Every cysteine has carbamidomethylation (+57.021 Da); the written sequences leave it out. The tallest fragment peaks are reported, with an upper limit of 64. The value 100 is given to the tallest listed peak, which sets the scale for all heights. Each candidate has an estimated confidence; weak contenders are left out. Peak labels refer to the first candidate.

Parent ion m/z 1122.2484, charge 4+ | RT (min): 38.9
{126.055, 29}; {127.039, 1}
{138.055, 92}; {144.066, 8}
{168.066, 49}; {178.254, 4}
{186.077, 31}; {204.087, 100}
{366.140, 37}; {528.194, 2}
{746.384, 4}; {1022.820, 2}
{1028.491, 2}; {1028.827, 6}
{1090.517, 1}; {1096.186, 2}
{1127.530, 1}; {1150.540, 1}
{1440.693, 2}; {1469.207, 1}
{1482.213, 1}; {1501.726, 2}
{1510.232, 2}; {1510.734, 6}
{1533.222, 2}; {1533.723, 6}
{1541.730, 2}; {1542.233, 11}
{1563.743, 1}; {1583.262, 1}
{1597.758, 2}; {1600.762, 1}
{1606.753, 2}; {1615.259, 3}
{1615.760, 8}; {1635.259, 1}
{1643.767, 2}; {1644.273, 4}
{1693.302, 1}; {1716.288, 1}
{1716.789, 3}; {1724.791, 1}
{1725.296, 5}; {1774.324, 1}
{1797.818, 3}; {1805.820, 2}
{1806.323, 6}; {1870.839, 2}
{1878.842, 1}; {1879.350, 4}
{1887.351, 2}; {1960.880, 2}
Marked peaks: nothing assigned
Peptide: no reliable match
Neutral mass: 4484.964 Da

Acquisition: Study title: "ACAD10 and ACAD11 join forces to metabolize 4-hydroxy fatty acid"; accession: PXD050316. Sample: Homo sapiens. HA/SBP-tagged ACAD10 affinity-purified from HepG2 lysate with anti-HA or streptavidin beads; S-Trap digestion with trypsin/LysC; nano-LC reversed-phase C18 gradient; Orbitrap Fusion Lumos DDA with HCD, Orbitrap MS1/MS2; Proteome Discoverer Sequest search. Recorded for this sample: material: cell lysate affinity pull-down; extract: anti-HA pull-down. Run on Orbitrap Fusion Lumos, fragmented with HCD.